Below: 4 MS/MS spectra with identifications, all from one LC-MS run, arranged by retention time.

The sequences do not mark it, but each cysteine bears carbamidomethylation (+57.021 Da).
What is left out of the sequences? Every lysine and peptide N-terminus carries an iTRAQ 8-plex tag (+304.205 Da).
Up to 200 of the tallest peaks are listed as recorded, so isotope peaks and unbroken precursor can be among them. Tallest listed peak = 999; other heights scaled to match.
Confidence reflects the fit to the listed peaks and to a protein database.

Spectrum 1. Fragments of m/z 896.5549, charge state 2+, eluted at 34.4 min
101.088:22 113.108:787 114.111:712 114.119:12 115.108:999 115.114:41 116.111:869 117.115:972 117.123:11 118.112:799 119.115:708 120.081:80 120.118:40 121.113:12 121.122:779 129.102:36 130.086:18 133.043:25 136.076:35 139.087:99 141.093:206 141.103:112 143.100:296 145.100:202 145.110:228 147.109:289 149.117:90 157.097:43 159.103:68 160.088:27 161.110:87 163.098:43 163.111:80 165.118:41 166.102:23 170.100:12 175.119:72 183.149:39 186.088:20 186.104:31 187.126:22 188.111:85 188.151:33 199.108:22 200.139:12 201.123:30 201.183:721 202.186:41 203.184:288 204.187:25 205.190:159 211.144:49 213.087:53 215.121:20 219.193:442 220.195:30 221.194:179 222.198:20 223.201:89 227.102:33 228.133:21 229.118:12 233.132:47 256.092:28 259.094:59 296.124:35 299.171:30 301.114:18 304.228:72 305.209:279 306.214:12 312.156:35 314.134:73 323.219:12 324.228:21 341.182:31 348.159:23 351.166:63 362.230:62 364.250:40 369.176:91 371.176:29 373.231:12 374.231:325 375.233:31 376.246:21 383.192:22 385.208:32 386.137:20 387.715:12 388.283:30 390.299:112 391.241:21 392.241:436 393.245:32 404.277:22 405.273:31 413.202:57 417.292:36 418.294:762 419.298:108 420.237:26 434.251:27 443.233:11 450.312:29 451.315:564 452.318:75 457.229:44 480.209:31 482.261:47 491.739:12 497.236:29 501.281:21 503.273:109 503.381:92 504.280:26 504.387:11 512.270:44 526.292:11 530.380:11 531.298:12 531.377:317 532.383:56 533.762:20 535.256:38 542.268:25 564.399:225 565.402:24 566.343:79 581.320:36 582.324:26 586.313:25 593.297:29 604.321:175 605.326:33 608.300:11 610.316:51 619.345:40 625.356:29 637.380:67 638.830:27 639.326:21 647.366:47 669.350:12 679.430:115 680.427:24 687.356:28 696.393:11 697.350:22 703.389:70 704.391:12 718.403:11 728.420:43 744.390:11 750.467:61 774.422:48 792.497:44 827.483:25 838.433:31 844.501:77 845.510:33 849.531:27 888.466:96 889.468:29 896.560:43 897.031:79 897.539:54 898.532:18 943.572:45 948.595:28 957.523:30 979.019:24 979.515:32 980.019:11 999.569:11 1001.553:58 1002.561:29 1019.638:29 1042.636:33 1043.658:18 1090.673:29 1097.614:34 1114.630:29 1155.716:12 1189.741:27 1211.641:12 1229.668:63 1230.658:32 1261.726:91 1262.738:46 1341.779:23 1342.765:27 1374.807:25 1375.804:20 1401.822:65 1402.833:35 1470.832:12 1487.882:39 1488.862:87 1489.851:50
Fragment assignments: 113.108 [reporter ion], 114.111 [reporter ion], 114.119 [reporter ion], 115.108 [reporter ion], 115.114 [reporter ion], 116.111 [reporter ion], 117.115 [reporter ion], 118.112 [reporter ion], 119.115 [reporter ion], 120.118 [reporter ion], 121.113 [reporter ion], 121.122 [reporter ion], 296.124 [int(PTD-H2O)], 305.209 [intact tag], 306.214 [intact tag iso1], 314.134 [int(PTD)], 390.299 [a1+], 413.202 [int(PTDV)], 418.294 [b1+], 419.298 [b1+ iso1], 451.315 [y1+], 452.318 [y1+ iso1], 503.381 [a2+], 504.387 [a2+ iso1], 512.270 [int(PTDVV)], 531.377 [b2+], 532.383 [b2+ iso1], 566.343 [y2+], 625.356 [int(PTDVVL)], 637.380 [y3+], 750.467 [y4+], 844.501 [b5+], 845.510 [b5+ iso1], 849.531 [y5+], 943.572 [b6+], 948.595 [y6+], 1042.636 [b7+], 1155.716 [b8+], 1261.726 [y9+], 1262.738 [y9+ iso1], 1341.779 [b10+], 1374.807 [y10+], 1375.804 [y10+ iso1]
Call: LLPTDVVLADK
P(correct): 99%
Share of listed intensity explained: 52%; Cleavages seen: 8 of 10; Species: Microcystis aeruginosa

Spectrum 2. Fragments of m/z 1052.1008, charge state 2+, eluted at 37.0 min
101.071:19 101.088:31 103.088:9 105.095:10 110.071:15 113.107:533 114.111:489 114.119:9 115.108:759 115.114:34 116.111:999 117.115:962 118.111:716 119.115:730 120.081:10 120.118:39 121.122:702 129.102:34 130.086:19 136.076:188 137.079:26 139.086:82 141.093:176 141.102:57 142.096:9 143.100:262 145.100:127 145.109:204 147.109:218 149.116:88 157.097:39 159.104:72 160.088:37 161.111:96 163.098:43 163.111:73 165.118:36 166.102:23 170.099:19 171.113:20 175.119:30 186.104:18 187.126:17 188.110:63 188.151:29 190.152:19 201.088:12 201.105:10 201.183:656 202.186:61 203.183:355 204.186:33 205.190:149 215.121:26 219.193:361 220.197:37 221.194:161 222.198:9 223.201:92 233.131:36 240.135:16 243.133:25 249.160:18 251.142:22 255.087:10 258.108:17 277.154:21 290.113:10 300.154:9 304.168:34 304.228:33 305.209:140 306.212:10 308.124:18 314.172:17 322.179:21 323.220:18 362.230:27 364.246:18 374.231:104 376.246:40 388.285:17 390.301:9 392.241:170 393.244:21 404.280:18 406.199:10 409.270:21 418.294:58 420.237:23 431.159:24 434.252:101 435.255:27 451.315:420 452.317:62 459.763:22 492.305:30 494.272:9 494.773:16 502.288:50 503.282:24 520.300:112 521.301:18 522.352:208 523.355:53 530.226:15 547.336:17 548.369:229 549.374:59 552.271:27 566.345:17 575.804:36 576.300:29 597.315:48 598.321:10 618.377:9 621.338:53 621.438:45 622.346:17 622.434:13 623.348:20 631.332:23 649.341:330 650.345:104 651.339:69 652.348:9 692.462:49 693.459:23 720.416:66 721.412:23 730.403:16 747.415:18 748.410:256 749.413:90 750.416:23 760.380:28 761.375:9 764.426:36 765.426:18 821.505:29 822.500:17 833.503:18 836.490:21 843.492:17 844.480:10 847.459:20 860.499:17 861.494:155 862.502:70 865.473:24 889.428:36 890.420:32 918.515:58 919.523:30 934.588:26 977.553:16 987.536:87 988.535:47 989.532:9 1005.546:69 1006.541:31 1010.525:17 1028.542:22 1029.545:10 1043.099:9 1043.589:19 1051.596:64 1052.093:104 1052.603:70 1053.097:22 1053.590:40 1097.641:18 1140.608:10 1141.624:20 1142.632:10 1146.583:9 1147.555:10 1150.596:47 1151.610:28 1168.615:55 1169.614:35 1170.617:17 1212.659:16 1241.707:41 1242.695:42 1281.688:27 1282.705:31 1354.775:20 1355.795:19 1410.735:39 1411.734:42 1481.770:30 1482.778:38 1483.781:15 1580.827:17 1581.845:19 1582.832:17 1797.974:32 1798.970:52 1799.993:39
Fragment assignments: 101.071 [imm(Q)], 113.107 [reporter ion], 114.111 [reporter ion], 114.119 [reporter ion], 115.108 [reporter ion], 115.114 [reporter ion], 116.111 [reporter ion], 117.115 [reporter ion], 118.111 [reporter ion], 119.115 [reporter ion], 120.118 [reporter ion], 121.122 [reporter ion], 136.076 [imm(Y)], 137.079 [imm(Y) iso1], 290.113 [int(GSY-H2O)], 300.154 [int(EAV)], 305.209 [intact tag], 306.212 [intact tag iso1], 308.124 [int(GSY)], 314.172 [int(LEA)], 364.246 [a1+], 392.241 [b1+], 393.244 [b1+ iso1], 451.315 [y1+], 452.317 [y1+ iso1], 492.305 [a2+], 502.288 [b2-H2O+], 520.300 [b2+], 521.301 [b2+ iso1], 522.352 [y2+], 523.355 [y2+ iso1], 631.332 [b3-H2O+], 649.341 [b3+], 650.345 [b3+ iso1], 692.462 [y4+], 693.459 [y4+ iso1], 720.416 [a4+], 730.403 [b4-H2O+], 748.410 [b4+], 749.413 [b4+ iso1], 750.416 [b4+ iso2], 821.505 [y5+], 833.503 [a5+], 843.492 [b5-H2O+], 847.459 [y13-NH3++], 861.494 [b5+], 862.502 [b5+ iso1], 918.515 [b6+], 919.523 [b6+ iso1], 934.588 [y6+], 977.553 [a7+], 987.536 [b7-H2O+], 988.535 [b7-H2O+ iso1], 989.532 [b7-H2O+ iso2], 1005.546 [b7+], 1051.596 [parent++], 1052.093 [parent++ iso1], 1052.603 [parent++ iso2], 1053.097 [parent++ iso3], 1097.641 [y7+], 1140.608 [a8+], 1150.596 [b8-H2O+], 1168.615 [b8+], 1169.614 [b8+ iso1], 1170.617 [b8+ iso2], 1241.707 [y9+], 1281.688 [b9+], 1354.775 [y10+], 1410.735 [b10+], 1411.734 [b10+ iso1], 1481.770 [b11+], 1482.778 [b11+ iso1], 1483.781 [b11+ iso2], 1580.827 [b12+]
Call: SQEVLGSYLEAVAK selected as M+1
P(correct): 99%
Share of listed intensity explained: 61%; Cleavages seen: 13 of 13; Species: Microcystis aeruginosa

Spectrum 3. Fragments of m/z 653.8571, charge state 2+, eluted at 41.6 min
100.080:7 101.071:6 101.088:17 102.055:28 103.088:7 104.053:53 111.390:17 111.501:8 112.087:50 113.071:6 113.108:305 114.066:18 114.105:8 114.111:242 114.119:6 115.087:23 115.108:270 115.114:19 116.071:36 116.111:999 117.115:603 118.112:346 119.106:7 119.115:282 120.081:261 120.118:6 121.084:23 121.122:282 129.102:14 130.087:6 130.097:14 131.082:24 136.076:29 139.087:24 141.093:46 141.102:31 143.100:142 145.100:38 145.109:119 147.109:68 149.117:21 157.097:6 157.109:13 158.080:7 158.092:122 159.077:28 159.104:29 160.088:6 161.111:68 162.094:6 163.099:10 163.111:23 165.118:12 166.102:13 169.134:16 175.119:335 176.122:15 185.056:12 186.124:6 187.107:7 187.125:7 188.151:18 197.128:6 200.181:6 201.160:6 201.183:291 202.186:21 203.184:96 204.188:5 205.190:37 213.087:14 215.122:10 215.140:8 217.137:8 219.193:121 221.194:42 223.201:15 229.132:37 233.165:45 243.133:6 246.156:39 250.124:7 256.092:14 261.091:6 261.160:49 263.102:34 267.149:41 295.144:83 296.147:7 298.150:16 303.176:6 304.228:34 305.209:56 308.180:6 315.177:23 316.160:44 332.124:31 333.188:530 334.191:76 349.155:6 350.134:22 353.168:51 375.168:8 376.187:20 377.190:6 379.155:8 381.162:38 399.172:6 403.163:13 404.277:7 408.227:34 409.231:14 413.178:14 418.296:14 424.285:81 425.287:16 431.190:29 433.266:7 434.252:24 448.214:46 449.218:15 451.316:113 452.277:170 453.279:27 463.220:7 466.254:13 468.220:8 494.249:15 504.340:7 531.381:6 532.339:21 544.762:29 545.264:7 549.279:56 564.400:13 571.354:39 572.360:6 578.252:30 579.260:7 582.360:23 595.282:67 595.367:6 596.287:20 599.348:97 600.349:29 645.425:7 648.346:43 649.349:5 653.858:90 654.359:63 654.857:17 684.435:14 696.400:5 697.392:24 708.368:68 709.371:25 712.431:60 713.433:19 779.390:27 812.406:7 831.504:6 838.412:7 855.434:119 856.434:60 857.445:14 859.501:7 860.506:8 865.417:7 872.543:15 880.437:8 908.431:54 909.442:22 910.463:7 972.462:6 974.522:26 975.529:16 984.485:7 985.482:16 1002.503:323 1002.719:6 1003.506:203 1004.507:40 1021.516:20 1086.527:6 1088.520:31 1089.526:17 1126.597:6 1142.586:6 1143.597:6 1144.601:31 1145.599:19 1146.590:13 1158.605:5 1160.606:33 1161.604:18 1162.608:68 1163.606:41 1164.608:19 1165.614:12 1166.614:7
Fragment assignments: 112.087 [imm(R-NH3)], 113.108 [reporter ion], 114.105 [reporter ion], 114.111 [reporter ion], 114.119 [reporter ion], 115.108 [reporter ion], 115.114 [reporter ion], 116.111 [reporter ion], 117.115 [reporter ion], 118.112 [reporter ion], 119.106 [reporter ion], 119.115 [reporter ion], 120.118 [reporter ion], 121.122 [reporter ion], 157.109 [y1-H2O+], 158.092 [y1-NH3+], 175.119 [y1+], 176.122 [y1+ iso1], 229.132 [y2-NH3+], 246.156 [y2+], 298.150 [y5++], 315.177 [y3-H2O+], 316.160 [y3-NH3+], 332.124 [int(FDS-H2O)], 333.188 [y3+], 334.191 [y3+ iso1], 350.134 [int(FDS)], 376.187 [int(LFD)], 377.190 [int(LFD) iso1], 408.227 [int(FLF)], 409.231 [int(FLF) iso1], 424.285 [a1+], 425.287 [a1+ iso1], 431.190 [y4-NH3+], 448.214 [y4+], 449.218 [y4+ iso1], 452.277 [b1+], 453.279 [b1+ iso1], 463.220 [int(LFDS)], 571.354 [a2+], 572.360 [a2+ iso1], 578.252 [y5-NH3+], 579.260 [y5-NH3+ iso1], 595.282 [y5+], 596.287 [y5+ iso1], 599.348 [b2+], 600.349 [b2+ iso1], 653.858 [parent++], 654.359 [parent++ iso1], 654.857 [parent++ iso2], 684.435 [a3+], 708.368 [y6+], 709.371 [y6+ iso1], 712.431 [b3+], 713.433 [b3+ iso1], 831.504 [a4+], 838.412 [y7-NH3+], 855.434 [y7+], 856.434 [y7+ iso1], 857.445 [y7+ iso2], 859.501 [b4+], 974.522 [b5+], 975.529 [b5+ iso1]
Call: FFLFDSAR
P(correct): 99%
Share of listed intensity explained: 60%; Cleavages seen: 7 of 7; Species: Microcystis aeruginosa

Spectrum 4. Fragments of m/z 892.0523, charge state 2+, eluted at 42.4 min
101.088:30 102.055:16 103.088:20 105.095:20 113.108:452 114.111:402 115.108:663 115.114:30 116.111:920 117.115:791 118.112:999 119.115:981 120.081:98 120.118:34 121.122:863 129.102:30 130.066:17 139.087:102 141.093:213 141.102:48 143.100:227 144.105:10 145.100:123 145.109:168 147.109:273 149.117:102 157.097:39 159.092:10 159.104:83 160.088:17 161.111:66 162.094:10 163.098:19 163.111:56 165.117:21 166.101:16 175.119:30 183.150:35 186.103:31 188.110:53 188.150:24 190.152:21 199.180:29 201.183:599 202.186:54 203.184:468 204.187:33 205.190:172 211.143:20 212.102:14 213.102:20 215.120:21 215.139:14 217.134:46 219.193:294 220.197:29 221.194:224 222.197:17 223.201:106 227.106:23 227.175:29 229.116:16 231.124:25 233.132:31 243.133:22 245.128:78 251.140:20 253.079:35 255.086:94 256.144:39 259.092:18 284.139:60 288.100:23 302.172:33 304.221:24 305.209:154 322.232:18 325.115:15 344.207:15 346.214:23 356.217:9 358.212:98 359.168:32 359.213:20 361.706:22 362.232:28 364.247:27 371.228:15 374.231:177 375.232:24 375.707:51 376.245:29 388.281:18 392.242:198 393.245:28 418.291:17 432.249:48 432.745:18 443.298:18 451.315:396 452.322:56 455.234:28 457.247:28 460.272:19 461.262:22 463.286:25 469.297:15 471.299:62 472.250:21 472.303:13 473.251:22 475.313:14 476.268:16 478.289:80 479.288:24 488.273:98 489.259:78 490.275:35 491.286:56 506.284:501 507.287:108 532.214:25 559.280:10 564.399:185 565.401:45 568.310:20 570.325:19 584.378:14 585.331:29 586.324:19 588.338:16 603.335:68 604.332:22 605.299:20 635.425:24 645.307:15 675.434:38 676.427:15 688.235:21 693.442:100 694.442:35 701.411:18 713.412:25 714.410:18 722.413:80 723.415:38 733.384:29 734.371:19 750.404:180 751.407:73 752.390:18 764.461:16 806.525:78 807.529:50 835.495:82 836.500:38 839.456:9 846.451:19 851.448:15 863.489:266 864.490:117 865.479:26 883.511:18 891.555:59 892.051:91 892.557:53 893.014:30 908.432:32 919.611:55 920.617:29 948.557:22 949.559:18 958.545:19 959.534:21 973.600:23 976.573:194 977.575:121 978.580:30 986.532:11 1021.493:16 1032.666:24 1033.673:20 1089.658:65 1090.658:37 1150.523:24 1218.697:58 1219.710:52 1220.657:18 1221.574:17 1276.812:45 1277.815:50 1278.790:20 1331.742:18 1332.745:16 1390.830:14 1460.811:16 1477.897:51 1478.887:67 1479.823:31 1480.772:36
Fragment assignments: 102.055 [imm(E)], 113.108 [reporter ion], 114.111 [reporter ion], 115.108 [reporter ion], 115.114 [reporter ion], 116.111 [reporter ion], 117.115 [reporter ion], 118.112 [reporter ion], 119.115 [reporter ion], 120.118 [reporter ion], 121.122 [reporter ion], 305.209 [intact tag], 356.217 [int(LIE)], 358.212 [int(PFL)], 359.168 [int(NPF)], 359.213 [int(PFL) iso1], 364.247 [a1+], 392.242 [b1+], 393.245 [b1+ iso1], 451.315 [y1+], 452.322 [y1+ iso1], 469.297 [int(LLIE)], 472.250 [int(NPFL)], 478.289 [a2+], 479.288 [a2+ iso1], 488.273 [b2-H2O+], 489.259 [b2-NH3+], 506.284 [b2+], 507.287 [b2+ iso1], 564.399 [y2+], 565.401 [y2+ iso1], 584.378 [int(PFLLI)], 585.331 [b3-H2O+], 603.335 [b3+], 675.434 [y3-H2O+], 693.442 [y3+], 694.442 [y3+ iso1], 722.413 [a4+], 723.415 [a4+ iso1], 733.384 [b4-NH3+], 750.404 [b4+], 751.407 [b4+ iso1], 806.525 [y4+], 807.529 [y4+ iso1], 835.495 [a5+], 836.500 [a5+ iso1], 863.489 [b5+], 864.490 [b5+ iso1], 919.611 [y5+], 920.617 [y5+ iso1], 976.573 [b6+], 977.575 [b6+ iso1], 978.580 [b6+ iso2], 1089.658 [b7+], 1090.658 [b7+ iso1], 1218.697 [b8+], 1219.710 [b8+ iso1], 1276.812 [y8+], 1277.815 [y8+ iso1]
Call: SNPFLLIELK selected as M+1
P(correct): 99%
Share of listed intensity explained: 60%; Cleavages seen: 9 of 9; Species: Microcystis aeruginosa

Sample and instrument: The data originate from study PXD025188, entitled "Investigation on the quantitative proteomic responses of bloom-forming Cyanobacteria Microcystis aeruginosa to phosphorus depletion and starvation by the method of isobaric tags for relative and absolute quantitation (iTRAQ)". The sample was sourced from Microcystis aeruginosa. Cells ground in liquid nitrogen, TCA/acetone precipitation, SDT lysis, FASP trypsin digestion, 8-plex iTRAQ labelling, pooled, SCX fractionation into 15 fractions, C18 nanoLC-MS/MS (60 min) on Q Exactive, positive mode, top-10 HCD. The peptides come from proteins digested with trypsin. The instrument in this experiment was Q Exactive HF; ions were fragmented by HCD.